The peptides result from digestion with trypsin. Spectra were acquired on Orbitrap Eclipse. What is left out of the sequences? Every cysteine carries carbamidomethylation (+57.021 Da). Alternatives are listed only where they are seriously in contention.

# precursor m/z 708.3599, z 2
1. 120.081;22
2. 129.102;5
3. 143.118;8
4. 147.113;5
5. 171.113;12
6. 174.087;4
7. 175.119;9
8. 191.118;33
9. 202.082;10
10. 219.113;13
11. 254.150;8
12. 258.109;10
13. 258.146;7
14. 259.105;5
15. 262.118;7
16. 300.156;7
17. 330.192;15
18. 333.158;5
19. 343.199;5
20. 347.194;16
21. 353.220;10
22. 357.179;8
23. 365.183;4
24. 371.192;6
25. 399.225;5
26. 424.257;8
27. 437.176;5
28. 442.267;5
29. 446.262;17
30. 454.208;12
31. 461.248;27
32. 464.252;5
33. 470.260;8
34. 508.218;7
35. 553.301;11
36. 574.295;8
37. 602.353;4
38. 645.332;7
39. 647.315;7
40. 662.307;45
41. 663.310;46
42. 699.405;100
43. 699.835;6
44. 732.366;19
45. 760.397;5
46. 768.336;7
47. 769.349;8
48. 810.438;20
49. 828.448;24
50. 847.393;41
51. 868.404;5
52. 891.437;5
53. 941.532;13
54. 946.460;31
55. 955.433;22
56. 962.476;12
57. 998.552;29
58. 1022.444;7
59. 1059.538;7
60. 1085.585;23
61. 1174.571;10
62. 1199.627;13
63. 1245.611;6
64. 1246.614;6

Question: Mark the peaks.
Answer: [(175.12, "y1 +R"), (574.30, "y6"), (645.33, "y7 +A"), (732.37, "y8 +S"), (847.39, "y9 +D"), (946.46, "y10 +V"), (1059.54, "y11 +L"), (1174.57, "y12 +D"), (1245.61, "y13 +A"), (171.11, "b2 +VA"), (357.18, "b4 +AD"), (470.26, "b5 +L"), (143.12, "a2"), (442.27, "a5"), (258.11, "internal AAD"), (300.16, "internal ADL"), (371.19, "internal AADL"), (399.23, "internal ADLV"), (1246.61, "y13 isotope")]

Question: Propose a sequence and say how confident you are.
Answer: VAADLVDSAAAEGAR
Match confidence: very strong